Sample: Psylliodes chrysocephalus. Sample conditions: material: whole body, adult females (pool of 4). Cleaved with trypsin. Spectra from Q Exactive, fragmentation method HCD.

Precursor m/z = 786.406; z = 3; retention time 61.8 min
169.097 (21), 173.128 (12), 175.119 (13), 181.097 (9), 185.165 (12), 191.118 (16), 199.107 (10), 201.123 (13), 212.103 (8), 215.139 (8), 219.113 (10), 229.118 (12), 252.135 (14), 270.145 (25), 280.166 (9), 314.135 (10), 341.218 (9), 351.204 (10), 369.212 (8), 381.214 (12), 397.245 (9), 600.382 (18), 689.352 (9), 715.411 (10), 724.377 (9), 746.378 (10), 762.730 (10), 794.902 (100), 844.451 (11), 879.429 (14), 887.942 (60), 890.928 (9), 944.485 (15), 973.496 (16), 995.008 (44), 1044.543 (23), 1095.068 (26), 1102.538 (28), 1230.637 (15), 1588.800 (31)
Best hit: APTVTLWPNFKEEEDAQILR
Est. probability: 99%
Mods: none | Monoisotopic mass: 2356.2063 Da | Bond coverage: 16 of 19 | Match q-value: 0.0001 | Protein match: Annexin (PSYICH_LOCUS1596, A0A9P0CGE6) | Location: 2-21 | Protein's organism: Psylliodes chrysocephalus | Order not shown by the fragments: A16-L19
Labelled peaks:
y1+ 175.119
y5+ 600.382
y6+ 715.411
y7+ 844.451
y8+ 973.496
y9+ 1102.538
y10+ 1230.637
y11++ 689.352
y12++ 746.378
y13+ 1588.800
y13++ 794.902
y14++ 887.942
y15++ 944.485
y16++ 995.008
y17++ 1044.543
y18++ 1095.068
y19+++ 762.730
b2+ 169.097
b3+ 270.145
b4+ 369.212
b15++ 879.429
b3-H2O+ 252.135
b4-H2O+ 351.204
a4+ 341.218
internal TV-CO 173.128
internal PT-H2O 181.097
internal PT 199.107
internal TV 201.123
internal PN 212.103
internal TL 215.139